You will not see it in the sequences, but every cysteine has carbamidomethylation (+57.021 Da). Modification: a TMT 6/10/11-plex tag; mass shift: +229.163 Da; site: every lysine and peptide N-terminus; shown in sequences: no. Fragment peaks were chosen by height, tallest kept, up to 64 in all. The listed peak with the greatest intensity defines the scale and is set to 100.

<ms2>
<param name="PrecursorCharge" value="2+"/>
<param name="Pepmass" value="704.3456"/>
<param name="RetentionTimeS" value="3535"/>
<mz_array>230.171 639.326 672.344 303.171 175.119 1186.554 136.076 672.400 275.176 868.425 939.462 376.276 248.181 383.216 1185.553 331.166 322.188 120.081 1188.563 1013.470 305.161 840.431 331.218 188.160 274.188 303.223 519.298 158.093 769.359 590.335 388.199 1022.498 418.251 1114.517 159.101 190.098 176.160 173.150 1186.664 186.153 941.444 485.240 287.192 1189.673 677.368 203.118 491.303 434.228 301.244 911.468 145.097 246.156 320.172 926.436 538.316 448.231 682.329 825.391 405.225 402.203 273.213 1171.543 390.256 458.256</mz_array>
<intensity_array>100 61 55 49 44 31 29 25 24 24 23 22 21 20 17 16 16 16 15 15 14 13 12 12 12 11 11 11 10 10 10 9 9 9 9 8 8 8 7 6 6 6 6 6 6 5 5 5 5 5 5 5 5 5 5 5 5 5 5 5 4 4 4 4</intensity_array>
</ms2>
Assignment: TSTADYAM(+15.99)FR (confidence 99%)
Theoretical neutral mass: 1406.6703 Da | Precursor mass error: +4.5 ppm | Explained intensity: 54% | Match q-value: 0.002 | From protein: Fibrinogen gamma chain (Fgg, Q8VCM7) | Organism: Mus musculus
Identified fragments: {"y1": 175.12, "y2": 322.19, "b1": 331.22, "b2": 418.25, "b3": 519.30, "b4": 590.34, "b6": 868.43, "b7": 939.46, "y1-NH3": 158.09, "y2-NH3": 305.16, "y3-CH4SO": 405.23, "y5-CH4SO": 639.33, "y7-CH4SO": 825.39, "y8-CH4SO": 926.44, "y9-CH4SO": 1013.47, "b8-CH4SO": 1022.50, "a1": 303.22, "a2": 390.26, "a3": 491.30, "a6": 840.43, "a7": 911.47, "parent-CH4SO^2+": 672.34, "imm(F)": 120.08, "imm(Y)": 136.08, "cleaved tag": 230.17}

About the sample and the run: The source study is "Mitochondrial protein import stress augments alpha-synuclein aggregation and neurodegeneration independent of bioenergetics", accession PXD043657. The material is from Mus musculus. Experimental condition: material: spinal cord, Triton X-100 insoluble fraction; extract: 0.5% Triton X-100 insoluble fraction. Digestion: trypsin. Tandem mass spectra were obtained on Orbitrap Fusion Lumos.